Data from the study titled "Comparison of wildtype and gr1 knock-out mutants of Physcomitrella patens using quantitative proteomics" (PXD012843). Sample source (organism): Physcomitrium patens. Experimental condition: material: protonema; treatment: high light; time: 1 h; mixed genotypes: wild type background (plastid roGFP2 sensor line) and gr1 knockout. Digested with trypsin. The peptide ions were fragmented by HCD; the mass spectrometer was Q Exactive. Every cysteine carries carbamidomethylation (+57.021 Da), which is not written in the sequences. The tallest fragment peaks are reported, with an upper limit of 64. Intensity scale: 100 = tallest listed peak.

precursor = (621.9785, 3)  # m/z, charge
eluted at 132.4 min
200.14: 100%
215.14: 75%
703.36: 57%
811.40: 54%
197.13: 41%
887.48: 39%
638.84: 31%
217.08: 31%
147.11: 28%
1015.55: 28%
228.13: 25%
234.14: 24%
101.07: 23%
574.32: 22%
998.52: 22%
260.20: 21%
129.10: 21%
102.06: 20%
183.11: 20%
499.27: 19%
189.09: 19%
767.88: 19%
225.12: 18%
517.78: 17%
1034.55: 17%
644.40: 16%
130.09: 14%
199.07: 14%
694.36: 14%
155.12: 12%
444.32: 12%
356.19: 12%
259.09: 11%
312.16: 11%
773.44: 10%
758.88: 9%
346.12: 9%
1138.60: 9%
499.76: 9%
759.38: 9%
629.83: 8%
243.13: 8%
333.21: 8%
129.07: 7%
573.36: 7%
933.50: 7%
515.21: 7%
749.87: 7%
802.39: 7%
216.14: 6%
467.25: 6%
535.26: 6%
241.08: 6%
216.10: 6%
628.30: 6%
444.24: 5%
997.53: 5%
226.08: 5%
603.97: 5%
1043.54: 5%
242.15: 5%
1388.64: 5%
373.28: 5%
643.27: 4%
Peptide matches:
#1 ELSEEELTSLRDEVSK, 99%
Modifications: none
Theoretical neutral mass: 1862.9109 Da
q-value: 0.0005
Precursor neutral mass: 1862.914 Da
Order not fixed by the main ion series: E1-L2, S9-E13
Fragment matches: {"102.06": "a1+", "129.10": "y1-H2O+", "130.09": "y1-NH3+", "147.11": "y1+", "189.09": "internal-TS", "199.07": "internal-SE-H2O", "215.14": "a2+", "216.14": "y2-H2O+", "217.08": "internal-SE", "225.12": "b2-H2O+", "234.14": "y2+", "241.08": "internal-EE-H2O", "243.13": "b2+", "259.09": "internal-EE", "312.16": "b3-H2O+", "333.21": "y3+", "346.12": "internal-SEE", "444.24": "y4-H2O+", "467.25": "y8++", "517.78": "y9++", "574.32": "y10++", "629.83": "y11-H2O++", "638.84": "y11++", "694.36": "y12-H2O++", "703.36": "y12++", "758.88": "y13-H2O++", "759.38": "y13-NH3++", "767.88": "y13++", "802.39": "y14-H2O++", "811.40": "y14++", "933.50": "y8+", "1034.55": "y9+"}